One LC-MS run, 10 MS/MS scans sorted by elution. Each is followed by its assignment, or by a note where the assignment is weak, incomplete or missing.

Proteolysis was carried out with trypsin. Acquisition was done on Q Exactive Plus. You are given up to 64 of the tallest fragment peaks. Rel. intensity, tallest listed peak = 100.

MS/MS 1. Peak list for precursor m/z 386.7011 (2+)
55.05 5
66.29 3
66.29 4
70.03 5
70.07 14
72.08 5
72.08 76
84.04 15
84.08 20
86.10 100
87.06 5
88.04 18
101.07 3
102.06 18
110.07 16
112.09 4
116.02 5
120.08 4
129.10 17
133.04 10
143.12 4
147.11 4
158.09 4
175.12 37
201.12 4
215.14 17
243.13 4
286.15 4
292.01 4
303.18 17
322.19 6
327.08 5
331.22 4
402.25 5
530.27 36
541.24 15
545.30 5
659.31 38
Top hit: no peptide assigned

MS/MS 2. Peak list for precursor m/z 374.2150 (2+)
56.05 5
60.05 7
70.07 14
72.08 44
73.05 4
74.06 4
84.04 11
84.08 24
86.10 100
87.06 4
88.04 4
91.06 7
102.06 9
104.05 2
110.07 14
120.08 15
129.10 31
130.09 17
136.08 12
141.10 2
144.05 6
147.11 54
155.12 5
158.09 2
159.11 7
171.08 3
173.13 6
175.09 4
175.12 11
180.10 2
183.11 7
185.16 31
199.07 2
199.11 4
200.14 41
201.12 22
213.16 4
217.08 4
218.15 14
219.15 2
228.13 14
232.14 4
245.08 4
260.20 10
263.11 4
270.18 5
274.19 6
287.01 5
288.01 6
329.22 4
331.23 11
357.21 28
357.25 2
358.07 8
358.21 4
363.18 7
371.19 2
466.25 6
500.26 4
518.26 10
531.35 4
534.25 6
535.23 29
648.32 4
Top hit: unidentified

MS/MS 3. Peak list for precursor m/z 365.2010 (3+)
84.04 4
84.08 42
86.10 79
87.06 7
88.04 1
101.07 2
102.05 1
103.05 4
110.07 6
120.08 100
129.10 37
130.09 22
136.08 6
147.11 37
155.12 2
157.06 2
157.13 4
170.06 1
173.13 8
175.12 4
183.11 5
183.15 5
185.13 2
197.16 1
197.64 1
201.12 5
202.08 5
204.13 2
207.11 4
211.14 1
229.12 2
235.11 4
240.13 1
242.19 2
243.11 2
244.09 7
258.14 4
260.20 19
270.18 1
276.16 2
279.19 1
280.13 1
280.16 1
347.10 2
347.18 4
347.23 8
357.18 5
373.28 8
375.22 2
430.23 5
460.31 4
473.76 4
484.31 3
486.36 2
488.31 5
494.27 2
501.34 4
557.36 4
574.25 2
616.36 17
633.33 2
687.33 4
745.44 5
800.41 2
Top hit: FSNEKDLLK
How sure: confident
Elemental formula: C49H80N12O16
Explained intensity: 75%
Fragment annotation:
147.11 → y1
260.20 → y2
373.28 → y3
488.31 → y4
745.44 → y6
473.76 → y8^2+
235.11 → b2
129.10 → y1-H2O
130.09 → y1-NH3
242.19 → y2-H2O
207.11 → a2
201.12 → internal-DL-CO
202.08 → internal-SN
229.12 → internal-DL
240.13 → internal-EK-H2O
244.09 → internal-NE
258.14 → internal-EK
84.04 → Imm-E-H2O
84.08 → Imm-K-NH3
86.10 → Imm-L/I
87.06 → Imm-N
88.04 → Imm-D
102.05 → Imm-E
120.08 → Imm-F

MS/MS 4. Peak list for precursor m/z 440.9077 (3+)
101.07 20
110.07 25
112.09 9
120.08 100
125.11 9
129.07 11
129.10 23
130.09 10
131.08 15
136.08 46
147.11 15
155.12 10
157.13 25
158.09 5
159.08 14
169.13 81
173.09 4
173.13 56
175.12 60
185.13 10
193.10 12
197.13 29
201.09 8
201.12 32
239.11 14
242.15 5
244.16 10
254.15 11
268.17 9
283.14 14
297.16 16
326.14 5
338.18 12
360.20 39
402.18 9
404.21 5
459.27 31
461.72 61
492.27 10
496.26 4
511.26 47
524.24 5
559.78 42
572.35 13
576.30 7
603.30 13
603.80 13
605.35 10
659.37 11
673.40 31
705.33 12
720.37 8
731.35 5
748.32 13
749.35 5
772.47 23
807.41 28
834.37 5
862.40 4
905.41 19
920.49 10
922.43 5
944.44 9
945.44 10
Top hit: FYTHVTIVGQR
How sure: fairly confident
Elemental formula: C61H93N17O16
Explained intensity: 36%
Fragment annotation:
175.12 → y1
360.20 → y3
459.27 → y4
572.35 → y5
673.40 → y6
772.47 → y7
158.09 → y1-NH3
731.35 → b6-H2O
283.14 → a2
338.18 → internal-THV
402.18 → internal-YTH
101.07 → Imm-Q
110.07 → Imm-H
112.09 → Imm-R-NH3
120.08 → Imm-F
136.08 → Imm-Y

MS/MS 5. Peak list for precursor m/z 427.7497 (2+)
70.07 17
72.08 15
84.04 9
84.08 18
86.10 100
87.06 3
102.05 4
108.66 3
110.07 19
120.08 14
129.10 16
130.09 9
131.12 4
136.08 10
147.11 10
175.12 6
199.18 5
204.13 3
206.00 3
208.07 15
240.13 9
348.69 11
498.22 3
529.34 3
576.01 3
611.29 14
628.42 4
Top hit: unassigned

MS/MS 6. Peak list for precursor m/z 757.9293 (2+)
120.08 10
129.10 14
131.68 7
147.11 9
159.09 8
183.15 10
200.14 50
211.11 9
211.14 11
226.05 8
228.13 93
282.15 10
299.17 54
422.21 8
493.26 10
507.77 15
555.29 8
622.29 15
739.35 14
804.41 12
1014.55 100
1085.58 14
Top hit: no confident match

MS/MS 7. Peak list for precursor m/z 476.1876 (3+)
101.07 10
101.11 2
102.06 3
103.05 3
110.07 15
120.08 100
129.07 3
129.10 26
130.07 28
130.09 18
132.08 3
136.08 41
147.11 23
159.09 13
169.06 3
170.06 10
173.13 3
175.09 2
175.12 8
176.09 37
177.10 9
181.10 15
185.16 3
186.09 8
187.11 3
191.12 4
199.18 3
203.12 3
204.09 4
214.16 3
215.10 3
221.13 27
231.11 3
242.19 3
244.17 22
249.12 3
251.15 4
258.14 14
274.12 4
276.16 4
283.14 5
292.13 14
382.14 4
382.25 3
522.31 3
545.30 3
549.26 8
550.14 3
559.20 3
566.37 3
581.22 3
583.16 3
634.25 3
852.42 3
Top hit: no confident match

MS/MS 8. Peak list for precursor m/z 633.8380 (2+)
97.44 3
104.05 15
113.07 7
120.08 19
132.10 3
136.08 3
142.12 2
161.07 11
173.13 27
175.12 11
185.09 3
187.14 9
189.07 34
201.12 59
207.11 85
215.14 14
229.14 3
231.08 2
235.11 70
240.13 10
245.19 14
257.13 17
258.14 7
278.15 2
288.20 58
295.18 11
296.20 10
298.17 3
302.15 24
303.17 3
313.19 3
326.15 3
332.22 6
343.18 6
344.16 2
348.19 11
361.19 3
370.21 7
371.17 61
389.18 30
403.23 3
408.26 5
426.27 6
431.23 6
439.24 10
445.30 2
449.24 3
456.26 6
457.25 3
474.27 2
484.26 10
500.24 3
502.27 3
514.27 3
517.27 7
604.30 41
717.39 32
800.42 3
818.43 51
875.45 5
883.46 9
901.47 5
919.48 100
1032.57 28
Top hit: not identified

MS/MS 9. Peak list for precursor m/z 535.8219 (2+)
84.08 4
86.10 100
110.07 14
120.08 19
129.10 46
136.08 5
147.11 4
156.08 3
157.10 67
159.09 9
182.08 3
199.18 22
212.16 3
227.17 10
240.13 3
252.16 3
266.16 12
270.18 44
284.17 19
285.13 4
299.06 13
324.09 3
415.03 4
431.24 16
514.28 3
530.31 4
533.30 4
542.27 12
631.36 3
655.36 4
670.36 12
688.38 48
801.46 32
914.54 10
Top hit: no confident match

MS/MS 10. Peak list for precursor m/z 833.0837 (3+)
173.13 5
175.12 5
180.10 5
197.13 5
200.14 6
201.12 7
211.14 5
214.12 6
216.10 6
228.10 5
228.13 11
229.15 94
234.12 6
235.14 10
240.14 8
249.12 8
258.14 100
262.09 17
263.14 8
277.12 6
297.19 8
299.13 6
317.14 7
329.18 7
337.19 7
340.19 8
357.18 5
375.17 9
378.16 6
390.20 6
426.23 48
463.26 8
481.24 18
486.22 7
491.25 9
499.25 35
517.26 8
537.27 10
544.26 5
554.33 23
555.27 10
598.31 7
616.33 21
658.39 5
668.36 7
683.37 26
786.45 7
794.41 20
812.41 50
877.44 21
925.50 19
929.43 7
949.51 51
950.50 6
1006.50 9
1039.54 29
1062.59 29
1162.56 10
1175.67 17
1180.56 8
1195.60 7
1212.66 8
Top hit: unidentified